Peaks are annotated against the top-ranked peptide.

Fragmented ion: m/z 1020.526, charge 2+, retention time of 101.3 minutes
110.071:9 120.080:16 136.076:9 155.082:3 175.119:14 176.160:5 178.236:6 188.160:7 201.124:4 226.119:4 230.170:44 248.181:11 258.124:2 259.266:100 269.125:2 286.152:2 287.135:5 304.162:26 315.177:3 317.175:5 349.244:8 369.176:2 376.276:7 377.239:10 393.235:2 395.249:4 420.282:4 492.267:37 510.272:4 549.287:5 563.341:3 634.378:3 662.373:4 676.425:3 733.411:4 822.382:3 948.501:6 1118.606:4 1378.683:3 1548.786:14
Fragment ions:
tag ion	230.170
b2	492.267
y2	304.162
imm F	120.080
y1	175.119
y14	1548.786
b1	377.239
a1	349.244
b7	948.501
b3	549.287
y2-NH3	287.135
b4	662.373
b9	1118.606
b5	733.411
a4	634.378
y12	1378.683
y2-H2O	286.152
Best match: (+229.16)-FDGIATNAVFAWVDER 0.99
Modified residues: a TMT 6/10/11-plex tag on the N-terminus; Calculated mass: 2039.0315 Da; From protein: Protein IolH (iolH, P42418); Precursor neutral mass: 2039.037 Da

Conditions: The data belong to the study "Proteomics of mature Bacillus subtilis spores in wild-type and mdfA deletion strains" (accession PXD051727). Derived from Bacillus subtilis PY79. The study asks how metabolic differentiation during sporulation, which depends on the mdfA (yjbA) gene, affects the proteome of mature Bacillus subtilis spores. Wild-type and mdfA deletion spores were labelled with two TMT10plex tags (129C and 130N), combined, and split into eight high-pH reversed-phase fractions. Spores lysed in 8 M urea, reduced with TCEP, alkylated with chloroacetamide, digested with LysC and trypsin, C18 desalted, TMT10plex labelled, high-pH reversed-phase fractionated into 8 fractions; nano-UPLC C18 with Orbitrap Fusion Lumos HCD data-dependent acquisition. Sample details: strain: PY79; material: mature spores; extract: high pH reversed-phase peptide fraction; fraction: 5. Enzyme: trypsin.